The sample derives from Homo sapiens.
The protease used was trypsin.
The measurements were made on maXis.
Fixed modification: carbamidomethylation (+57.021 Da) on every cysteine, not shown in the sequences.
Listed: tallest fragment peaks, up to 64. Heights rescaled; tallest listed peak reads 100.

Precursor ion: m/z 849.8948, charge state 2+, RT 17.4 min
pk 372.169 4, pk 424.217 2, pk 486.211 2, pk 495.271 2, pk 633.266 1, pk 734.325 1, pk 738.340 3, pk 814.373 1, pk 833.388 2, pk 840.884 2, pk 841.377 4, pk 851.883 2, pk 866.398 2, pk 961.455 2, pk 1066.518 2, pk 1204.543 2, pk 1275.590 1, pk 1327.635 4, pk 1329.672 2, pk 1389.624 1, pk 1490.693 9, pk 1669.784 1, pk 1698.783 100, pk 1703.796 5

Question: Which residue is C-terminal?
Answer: That is tyrosine (Y).

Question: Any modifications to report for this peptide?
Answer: Modifications to report: none.

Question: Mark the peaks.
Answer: 424.22 y3 +NKY, 738.34 y6 +NEA, 866.40 y7 +Q, 1066.52 y9 +TV, 1327.64 y12 +GGF, 1490.69 y13 +Y, 814.37 y14²⁺ +H, 372.17 b3 +AHY, 486.21 b5 +GG, 633.27 b6 +F, 734.33 b7 +T, 833.39 b8 +V, 961.46 b9 +Q, 1204.54 b11 +NE, 1275.59 b12 +A, 1389.62 b13 +N, 840.88 precursor-H2O²⁺, 841.38 precursor-NH3²⁺, 1698.78 precursor

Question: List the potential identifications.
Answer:
1. AHYGGFTVQNEANKY (confident)

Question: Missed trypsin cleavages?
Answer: 1, after K14.

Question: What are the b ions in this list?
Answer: b3, b5, b6, b7, b8, b9, b11, b12 and b13.

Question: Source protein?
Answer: Fibrinogen beta chain (FGB, P02675), residues 354 to 368.

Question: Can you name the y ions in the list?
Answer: y3, y6, y7, y9, y12, y13 and y14.